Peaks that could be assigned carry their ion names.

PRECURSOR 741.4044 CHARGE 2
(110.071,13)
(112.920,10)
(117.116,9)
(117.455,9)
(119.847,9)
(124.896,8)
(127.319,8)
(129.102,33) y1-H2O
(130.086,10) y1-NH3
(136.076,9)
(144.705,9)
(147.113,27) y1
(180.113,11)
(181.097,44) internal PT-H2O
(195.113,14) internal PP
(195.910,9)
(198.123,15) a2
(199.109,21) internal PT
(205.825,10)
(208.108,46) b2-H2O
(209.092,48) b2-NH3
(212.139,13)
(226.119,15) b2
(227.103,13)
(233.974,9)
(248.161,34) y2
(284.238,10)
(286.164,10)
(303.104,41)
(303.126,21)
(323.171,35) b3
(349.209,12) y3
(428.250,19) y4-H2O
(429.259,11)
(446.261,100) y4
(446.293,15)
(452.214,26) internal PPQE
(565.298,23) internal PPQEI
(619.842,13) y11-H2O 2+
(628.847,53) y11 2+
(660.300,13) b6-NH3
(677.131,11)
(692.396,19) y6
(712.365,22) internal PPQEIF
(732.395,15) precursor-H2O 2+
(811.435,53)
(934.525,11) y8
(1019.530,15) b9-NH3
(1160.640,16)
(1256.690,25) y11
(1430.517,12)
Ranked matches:
  QPPPQEIFVPTTK: 99%
Modified residues: none
Calculated monoisotopic mass: 1480.7926 Da
Error: +1.1 ppm
Share of listed intensity explained: 67%
Cleavages seen: 8 of 12
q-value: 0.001
Protein match: Small proline-rich protein 3 (SPRR3, Q9UBC9)
Position in protein: 26-38

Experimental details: Taxon: Homo sapiens. Experimental condition: material: buccal epithelial cells; clinical group: healthy control. Protease: trypsin. Instrument used: Q Exactive HF-X. Fragmentation used: HCD.